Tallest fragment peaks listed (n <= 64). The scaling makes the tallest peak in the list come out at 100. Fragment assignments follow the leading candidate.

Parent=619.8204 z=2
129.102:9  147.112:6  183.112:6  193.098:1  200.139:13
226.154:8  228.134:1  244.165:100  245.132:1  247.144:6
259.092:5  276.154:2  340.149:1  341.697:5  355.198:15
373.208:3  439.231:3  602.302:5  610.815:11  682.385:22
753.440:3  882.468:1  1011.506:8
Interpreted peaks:
* 129.102 = y1-H2O
* 147.112 = y1
* 200.139 = a2
* 226.154 = y2-H2O
* 228.134 = b2
* 244.165 = y2
* 259.092 = internal EE
* 340.149 = b3-NH3
* 341.697 = y7++
* 355.198 = y3-NH3
* 439.231 = internal PAAAQ
* 610.815 = parent-H2O++
* 682.385 = y7
* 882.468 = y9
* 1011.506 = y10
Possible peptides:
1. QVEEAPAAAQPK - 0.99
Formula: C53H87N15O19; Calculated monoisotopic mass: 1237.6303 Da; Mass error: -3.2 ppm; Bonds covered: 5 of 11; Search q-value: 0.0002; Residues whose order the peaks leave open: Q1-V2, E4-A5, P6-Q10

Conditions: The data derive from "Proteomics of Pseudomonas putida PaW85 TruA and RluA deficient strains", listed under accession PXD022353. Species of origin: Pseudomonas putida KT2440. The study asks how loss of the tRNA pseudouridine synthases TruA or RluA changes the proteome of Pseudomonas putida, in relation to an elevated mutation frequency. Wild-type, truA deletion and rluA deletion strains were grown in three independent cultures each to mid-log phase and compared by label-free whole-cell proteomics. Sample details: strain: PaW85 (KT2440 isogenic); material: whole cells; genotype: rluA deletion; medium: M9 glucose + casamino acids; time: mid-log phase. For digestion, trypsin was used. Data acquired on LTQ Orbitrap XL.